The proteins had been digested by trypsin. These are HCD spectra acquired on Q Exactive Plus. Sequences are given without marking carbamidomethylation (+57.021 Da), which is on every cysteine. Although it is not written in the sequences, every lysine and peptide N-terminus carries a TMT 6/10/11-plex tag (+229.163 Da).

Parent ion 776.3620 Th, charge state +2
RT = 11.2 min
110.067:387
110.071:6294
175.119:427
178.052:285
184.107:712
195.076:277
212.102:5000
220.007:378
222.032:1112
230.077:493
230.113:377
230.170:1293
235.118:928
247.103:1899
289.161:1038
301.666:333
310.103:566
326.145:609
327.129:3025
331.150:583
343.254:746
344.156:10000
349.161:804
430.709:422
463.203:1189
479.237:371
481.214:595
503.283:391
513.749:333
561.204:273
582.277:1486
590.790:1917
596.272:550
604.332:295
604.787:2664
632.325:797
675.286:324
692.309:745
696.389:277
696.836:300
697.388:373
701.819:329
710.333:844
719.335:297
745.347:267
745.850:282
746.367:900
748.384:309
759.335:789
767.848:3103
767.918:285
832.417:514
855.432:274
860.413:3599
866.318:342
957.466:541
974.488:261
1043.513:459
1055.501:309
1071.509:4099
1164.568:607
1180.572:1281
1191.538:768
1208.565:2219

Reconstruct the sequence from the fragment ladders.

Taking the precursor at m/z 776.3620 with its charge of 2+, we get a neutral mass of 1550.709 Da.

The y series goes from the C-terminus, and its starting value is water plus a proton (19.018):
y2 247.103: +228.085 = a gap that could be M + P, or N + N
y3 344.156: +97.053 = P
y4 481.214: +137.058 = H
y6 692.309: +211.095 = a gap that could be N + P
The gap from the last y ion to the whole peptide (MH+) is 859.41, which corresponds to an unresolved gap

Stepping through the b ions from the N-terminus, beginning from a proton (1.007):
b1 343.254: +342.247 = L/I with the terminal +229.16
b2 503.283: +160.029 = C(+57.02)
b3 632.325: +129.042 = E
b4 746.367: +114.042 = N
b5 860.413: +114.046 = N
b6 957.466: +97.053 = P
b7 1071.509: +114.043 = N
b8 1208.565: +137.056 = H
Taking water and the last b ion from MH+ leaves 325.14 = an unresolved gap

From these steps alone: LCENNPNHP{228.085}. L stands for leucine or isoleucine, which have the same mass.

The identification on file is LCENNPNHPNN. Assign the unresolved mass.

228.085 = NN (calculated 228.086)
Whole peptide: calculated 1550.710 Da, measured 1550.709.

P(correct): 99%
Fragment annotation: 110.07 = imm H, 184.11 = internal-NP-CO, 212.10 = internal-NP, 230.08 = y_2-NH3, 230.17 = whole tag, 235.12 = internal-HP, 247.10 = y_2, 326.15 = y_3-H2O, 327.13 = y_3-NH3, 343.25 = b_1, 344.16 = y_3, 349.16 = internal-PNH, 463.20 = y_4-H2O, 481.21 = y_4, 503.28 = b_2, 596.27 = b_8-NH3^2+, 604.33 = a_3, 604.79 = b_8^2+, 632.33 = b_3, 675.29 = y_6-NH3, 692.31 = y_6, 701.82 = b_10-NH3^2+, 710.33 = b_10^2+, 746.37 = b_4, 767.85 = p-NH3^2+, 832.42 = a_5, 860.41 = b_5, 957.47 = b_6, 1043.51 = a_7, 1071.51 = b_7, 1180.57 = a_8, 1191.54 = b_8-NH3, 1208.57 = b_8